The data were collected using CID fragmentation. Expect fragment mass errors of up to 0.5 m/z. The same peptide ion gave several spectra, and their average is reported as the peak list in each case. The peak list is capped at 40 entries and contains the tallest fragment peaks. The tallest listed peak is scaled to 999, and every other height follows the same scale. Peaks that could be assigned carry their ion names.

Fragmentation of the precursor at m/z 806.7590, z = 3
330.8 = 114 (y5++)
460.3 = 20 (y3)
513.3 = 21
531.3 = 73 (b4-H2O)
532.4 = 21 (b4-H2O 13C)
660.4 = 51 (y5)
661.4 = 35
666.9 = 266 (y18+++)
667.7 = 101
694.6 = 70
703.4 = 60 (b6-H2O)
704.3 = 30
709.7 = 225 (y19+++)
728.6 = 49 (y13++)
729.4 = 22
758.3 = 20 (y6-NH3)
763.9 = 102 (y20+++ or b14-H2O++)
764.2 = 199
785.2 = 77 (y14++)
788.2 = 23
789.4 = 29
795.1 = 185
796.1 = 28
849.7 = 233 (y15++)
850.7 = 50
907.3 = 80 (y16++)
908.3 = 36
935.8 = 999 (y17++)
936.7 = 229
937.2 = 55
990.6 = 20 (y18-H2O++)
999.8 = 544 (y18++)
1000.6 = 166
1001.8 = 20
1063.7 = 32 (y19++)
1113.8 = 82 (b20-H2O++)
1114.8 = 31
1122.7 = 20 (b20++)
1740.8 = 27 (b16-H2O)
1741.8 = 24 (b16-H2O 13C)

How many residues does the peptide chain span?
It has 21 residues.

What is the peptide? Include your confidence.
EYKKGDEIAAVVLQVDAERER [secure]